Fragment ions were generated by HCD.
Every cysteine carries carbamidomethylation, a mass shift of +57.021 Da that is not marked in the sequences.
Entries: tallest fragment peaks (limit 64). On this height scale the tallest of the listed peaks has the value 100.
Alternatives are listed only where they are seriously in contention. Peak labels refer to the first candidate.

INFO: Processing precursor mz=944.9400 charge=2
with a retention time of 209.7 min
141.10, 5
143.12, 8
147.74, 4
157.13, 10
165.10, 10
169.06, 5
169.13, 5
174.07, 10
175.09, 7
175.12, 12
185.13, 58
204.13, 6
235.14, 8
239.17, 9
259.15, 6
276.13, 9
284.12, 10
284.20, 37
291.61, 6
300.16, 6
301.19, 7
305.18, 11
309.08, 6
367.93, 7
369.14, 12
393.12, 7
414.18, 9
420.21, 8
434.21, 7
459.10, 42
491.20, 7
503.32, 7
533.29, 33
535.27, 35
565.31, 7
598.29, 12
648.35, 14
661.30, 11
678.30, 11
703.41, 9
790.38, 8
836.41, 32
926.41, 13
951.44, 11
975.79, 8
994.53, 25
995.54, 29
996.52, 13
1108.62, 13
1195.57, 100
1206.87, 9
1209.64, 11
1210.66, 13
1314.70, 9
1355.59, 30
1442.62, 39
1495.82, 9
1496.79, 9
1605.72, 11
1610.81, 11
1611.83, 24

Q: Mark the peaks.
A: y2 204.13; y3 305.18; y5 535.27; y6 648.35; y8 836.41; y9 951.44; y11 1195.57; y11^2+ 598.29; y12 1355.59; y12^2+ 678.30; y13 1442.62; b2 185.13; b3 284.20; a2 157.13; int PFDGMI 661.30

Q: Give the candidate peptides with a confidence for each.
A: IAVYSCPFDGMITETKG (99%)

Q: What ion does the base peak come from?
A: It is y11 at m/z 1195.57: the last 11 residues (PFDGMITETKG), charge 1+.

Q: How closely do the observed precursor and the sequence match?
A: m/z calculated: 944.9446. Resulting error: -4.9 ppm.